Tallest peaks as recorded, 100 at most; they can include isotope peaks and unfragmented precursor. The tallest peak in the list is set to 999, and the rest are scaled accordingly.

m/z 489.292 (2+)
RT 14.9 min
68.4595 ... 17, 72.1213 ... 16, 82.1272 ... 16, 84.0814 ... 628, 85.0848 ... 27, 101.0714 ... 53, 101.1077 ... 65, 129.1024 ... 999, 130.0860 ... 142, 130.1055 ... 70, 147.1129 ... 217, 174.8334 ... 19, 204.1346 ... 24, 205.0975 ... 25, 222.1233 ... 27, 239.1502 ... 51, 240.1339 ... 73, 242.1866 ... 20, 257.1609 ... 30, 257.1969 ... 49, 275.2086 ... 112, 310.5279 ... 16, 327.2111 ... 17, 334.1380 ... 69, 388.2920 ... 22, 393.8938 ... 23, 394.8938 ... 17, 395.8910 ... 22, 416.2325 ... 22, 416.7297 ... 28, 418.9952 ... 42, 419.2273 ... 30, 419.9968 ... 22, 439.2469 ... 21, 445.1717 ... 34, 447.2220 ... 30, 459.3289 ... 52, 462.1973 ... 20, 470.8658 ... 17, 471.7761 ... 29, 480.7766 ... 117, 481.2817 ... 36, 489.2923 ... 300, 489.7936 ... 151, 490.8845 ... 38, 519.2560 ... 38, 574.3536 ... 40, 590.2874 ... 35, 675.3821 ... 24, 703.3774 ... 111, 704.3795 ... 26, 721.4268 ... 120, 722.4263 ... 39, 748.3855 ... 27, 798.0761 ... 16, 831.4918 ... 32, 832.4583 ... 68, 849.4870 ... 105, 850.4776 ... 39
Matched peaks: 129.1024 y1-H2O; 84.0814 imm. K-NH3; 489.2923 parent 2+; 147.1129 y1; 489.7936 parent 2+ 13C; 130.0860 y1-NH3; 721.4268 y6; 480.7766 parent-NH3 2+; 275.2086 y2; 703.3774 b6; 849.4870 y7; 240.1339 b2-NH3; 130.1055 y1-H2O 13C; 334.1380 FDA internal; 832.4583 y7-NH3; 101.1077 a1; 101.0714 imm. Q; 459.3289 y4; 239.1502 b2-H2O; 257.1969 y2-H2O; 574.3536 y5; 722.4263 y6 13C; 519.2560 b4; 481.2817 parent-NH3 2+ 13C; 590.2874 b5; 447.2220 FDAI internal; 257.1609 b2; 416.7297 y7-NH3 2+; 85.0848 imm. K-NH3 13C; 704.3795 b6 13C; 675.3821 a6; 388.2920 y3; 462.1973 QFDA internal
Candidate peptides:
  KQFDAIKK | 0.99
PTMs: none | Matched intensity: 86% | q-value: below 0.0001 | Source protein: Pyruvate dehydrogenase E1 component subunit alpha (BATR1942_05060, A0ABN3Z841) | Protein positions: 14-21 | Residues whose order the peaks leave open: none

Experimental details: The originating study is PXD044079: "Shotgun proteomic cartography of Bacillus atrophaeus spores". The specimen is from Bacillus atrophaeus ATCC 9372. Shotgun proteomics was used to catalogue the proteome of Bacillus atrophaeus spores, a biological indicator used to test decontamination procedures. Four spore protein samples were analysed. Conditions of this sample: strain: ATCC 9372; material: spores; extract: SDS-PAGE single band, trypsin digest. The sample was digested using trypsin. Spectra were acquired on Q Exactive HF.